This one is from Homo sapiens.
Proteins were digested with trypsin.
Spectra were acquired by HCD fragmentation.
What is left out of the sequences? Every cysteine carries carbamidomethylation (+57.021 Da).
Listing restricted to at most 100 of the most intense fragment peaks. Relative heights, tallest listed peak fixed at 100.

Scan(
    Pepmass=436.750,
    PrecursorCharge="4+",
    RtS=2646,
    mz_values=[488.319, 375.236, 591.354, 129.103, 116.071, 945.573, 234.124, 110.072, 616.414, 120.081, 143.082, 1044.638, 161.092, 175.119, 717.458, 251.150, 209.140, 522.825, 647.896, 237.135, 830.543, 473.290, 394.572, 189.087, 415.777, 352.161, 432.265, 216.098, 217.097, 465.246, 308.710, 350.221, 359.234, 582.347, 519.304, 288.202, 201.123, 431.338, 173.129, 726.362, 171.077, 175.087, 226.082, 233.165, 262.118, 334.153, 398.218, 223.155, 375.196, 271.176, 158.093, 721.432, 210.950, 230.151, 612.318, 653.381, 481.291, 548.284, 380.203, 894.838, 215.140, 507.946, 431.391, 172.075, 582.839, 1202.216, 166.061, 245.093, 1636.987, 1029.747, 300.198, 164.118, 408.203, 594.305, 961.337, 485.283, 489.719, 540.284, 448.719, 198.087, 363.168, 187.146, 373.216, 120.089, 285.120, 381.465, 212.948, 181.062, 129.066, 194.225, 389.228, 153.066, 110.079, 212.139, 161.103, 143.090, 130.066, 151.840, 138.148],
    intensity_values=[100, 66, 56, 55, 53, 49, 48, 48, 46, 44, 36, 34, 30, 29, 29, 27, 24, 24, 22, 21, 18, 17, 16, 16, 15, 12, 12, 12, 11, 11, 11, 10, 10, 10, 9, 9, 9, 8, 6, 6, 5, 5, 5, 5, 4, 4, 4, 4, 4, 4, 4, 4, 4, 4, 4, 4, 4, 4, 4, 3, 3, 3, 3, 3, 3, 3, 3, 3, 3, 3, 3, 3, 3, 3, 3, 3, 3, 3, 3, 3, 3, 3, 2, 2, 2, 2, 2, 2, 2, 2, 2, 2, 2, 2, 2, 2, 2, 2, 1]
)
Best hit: STNFLHVDITKLSLR
Match probability: 99%
Other possibilities: n/a
Calculated mass: 1742.9679 Da | Share of listed intensity explained: 77% | Cleavages seen: 13 of 14 | Source protein: 1-acylglycerol-3-phosphate O-acyltransferase PNPLA3 (PNPLA3, Q9NST1) | Position in protein: 199-213 | Protein's organism: Homo sapiens | Neutral mass: 1742.971 Da | Order not fixed by the main ion series: S1-T2
Assigned peaks: y4 (488.319), y3 (375.236), y10(2+) (591.354), y8 (945.573), int NF-CO (234.124), imm H (110.072), y5 (616.414), imm F (120.081), y9 (1044.638), a2 (161.092), y1 (175.119), y6 (717.458), int LH (251.150), int HV-CO (209.140), y9(2+) (522.825), y11(2+) (647.896), int HV (237.135), y7 (830.543), y8(2+) (473.290), y10(3+) (394.572), b2 (189.087), y7(2+) (415.777), int HVD (352.161), y11(3+) (432.265), int TN (216.098), int LHVD (465.246), y5(2+) (308.710), int LHV (350.221), y6(2+) (359.234), y10-H2O(2+) (582.347), y13(3+) (519.304), y2 (288.202), int LS (201.123), int LS-CO (173.129), b2-H2O (171.077), int NF (262.118), int FLH (398.218), int LH-CO (223.155), y2-NH3 (271.176), y1-NH3 (158.093), y12(2+) (721.432), int TK (230.151), y12(3+) (481.291), int IT (215.140), y10-NH3(2+) (582.839), y5-NH3(2+) (300.198), b8-H2O(2+) (448.719), int TN-H2O (198.087), int TNF (363.168), b3-H2O (285.120), int TK-H2O (212.139)